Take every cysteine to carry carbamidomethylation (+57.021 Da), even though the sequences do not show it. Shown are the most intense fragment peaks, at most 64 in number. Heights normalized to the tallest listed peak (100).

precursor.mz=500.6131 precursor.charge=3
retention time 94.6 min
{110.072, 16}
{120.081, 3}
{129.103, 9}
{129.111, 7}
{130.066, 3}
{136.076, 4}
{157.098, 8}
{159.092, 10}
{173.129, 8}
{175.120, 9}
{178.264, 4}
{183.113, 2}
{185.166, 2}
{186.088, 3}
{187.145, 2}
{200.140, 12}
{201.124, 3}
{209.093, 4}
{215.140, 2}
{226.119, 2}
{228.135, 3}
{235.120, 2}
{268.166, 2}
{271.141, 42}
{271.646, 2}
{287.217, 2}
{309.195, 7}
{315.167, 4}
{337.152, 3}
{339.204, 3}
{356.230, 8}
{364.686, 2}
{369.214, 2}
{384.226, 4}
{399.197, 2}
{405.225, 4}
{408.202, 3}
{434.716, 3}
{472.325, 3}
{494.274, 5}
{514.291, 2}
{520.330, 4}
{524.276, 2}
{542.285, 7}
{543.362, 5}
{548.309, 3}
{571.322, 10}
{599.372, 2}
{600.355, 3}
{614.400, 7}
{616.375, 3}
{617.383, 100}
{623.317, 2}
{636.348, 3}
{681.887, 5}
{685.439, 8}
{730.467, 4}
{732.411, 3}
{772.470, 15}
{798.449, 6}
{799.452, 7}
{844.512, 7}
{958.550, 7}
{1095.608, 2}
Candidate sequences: {"HPAVHWSAAAALLR": "99%"}
Elemental formula: C69H106N22O16
Explained intensity: 28%
Backbone bonds with an ion: 10 of 13
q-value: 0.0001
Source protein: Hypothetical conserved protein (RHE_PE00051, Q2K047)
Protein positions: 236-249
Taxon: Rhizobium etli
Stretches of unproven order: A3-V4, A11-L13
Marked peaks:
175.12 → y1 +R
472.33 → y4 +ALL
543.36 → y5 +A
614.40 → y6 +A
685.44 → y7 +A
772.47 → y8 +S
958.55 → y9 +W
1095.61 → y10 +H
548.31 → y10^2+
681.89 → y13^2+ +PAV
235.12 → b2 +HP
405.23 → b4 +AV
542.29 → b5 +H
271.65 → b5^2+
364.69 → b6^2+ +W
408.20 → b7^2+ +S
524.28 → b5-H2O
399.20 → b7-H2O^2+
434.72 → b8-H2O^2+
514.29 → a5
268.17 → PAV internal
110.07 → immonium H
159.09 → immonium W

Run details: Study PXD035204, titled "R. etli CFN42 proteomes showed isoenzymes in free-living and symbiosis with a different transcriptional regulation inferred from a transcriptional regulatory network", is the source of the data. Sample organism: Rhizobium etli CFN 42. Digest: trypsin. The instrument in this experiment was LTQ; ions were fragmented by HCD.